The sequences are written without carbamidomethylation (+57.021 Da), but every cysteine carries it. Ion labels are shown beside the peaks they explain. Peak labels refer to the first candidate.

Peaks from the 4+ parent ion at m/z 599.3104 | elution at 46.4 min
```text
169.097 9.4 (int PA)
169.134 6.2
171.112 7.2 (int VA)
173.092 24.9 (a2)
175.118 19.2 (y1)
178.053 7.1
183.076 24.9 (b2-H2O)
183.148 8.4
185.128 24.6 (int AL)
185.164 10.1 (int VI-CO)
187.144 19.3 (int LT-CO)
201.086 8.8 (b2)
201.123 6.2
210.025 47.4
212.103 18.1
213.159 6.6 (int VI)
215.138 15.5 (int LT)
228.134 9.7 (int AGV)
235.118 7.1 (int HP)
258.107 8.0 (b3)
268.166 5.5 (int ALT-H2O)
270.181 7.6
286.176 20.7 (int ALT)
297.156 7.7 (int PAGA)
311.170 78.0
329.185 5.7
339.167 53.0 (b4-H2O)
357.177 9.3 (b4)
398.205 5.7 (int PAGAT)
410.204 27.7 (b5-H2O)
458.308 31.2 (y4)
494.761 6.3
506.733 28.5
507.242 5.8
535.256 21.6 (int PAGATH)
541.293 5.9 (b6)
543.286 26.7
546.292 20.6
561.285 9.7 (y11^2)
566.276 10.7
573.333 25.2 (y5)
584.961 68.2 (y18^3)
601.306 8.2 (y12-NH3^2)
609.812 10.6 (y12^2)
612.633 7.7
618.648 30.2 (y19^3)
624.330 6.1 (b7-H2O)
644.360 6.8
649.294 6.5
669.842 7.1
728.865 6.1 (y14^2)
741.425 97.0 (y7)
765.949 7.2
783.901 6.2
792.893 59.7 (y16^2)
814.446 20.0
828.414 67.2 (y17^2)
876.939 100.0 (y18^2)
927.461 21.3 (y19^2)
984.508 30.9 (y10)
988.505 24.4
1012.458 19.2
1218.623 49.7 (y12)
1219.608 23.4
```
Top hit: EAGVALTPAGATHPHGADPADAVIR (99%)
Molecular formula: C103H164N32O34; Backbone bonds with an ion: 15 of 24; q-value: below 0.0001; Protein: Aminotransferase (RAM_12395, A0A9R0NUL8); Neutral mass: 2393.212 Da; Stretches of unproven order: E1-A2, A5-L6, G10-A11, T12-H13, G16-D18, P19-A20, A22-I24

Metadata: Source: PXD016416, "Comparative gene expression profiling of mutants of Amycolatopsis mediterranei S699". The sample originates from Amycolatopsis mediterranei S699. Conditions of this sample: material: cells. For digestion, trypsin was used. Data acquired on Q Exactive.